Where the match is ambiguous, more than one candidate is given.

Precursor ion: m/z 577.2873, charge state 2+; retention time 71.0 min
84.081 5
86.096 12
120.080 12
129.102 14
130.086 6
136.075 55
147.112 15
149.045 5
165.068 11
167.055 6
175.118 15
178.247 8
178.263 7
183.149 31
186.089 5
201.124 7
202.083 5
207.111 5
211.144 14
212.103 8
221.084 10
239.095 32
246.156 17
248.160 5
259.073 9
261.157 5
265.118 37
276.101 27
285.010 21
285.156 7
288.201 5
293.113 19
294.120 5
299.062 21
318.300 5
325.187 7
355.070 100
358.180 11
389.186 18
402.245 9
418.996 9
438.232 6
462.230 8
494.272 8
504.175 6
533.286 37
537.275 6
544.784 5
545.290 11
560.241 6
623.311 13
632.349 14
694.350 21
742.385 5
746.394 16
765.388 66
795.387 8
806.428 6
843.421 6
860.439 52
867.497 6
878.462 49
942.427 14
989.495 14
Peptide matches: {"M[Oxidation]QIAAEAFTR": "99%"}
Calculated monoisotopic mass: 1152.5597 Da | Mass error: +0.3 ppm | Backbone bonds with an ion: 6 of 9 | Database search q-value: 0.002 | Measured neutral mass: 1152.560 Da
Fragment ions: 86.096 = imm. L/I, 120.080 = imm. F, 175.118 = y1, 212.103 = b2-CH4SO, 259.073 = b2-NH3, 276.101 = b2, 325.187 = b3-CH4SO, 389.186 = b3, 494.272 = y4, 545.290 = p-CH4SO²⁺, 623.311 = y5, 694.350 = y6, 765.388 = y7, 878.462 = y8, 989.495 = y9-NH3

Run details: Experimental condition: organism: Saccharomyces cerevisiae. Digestion: trypsin. The fragmentation method was HCD.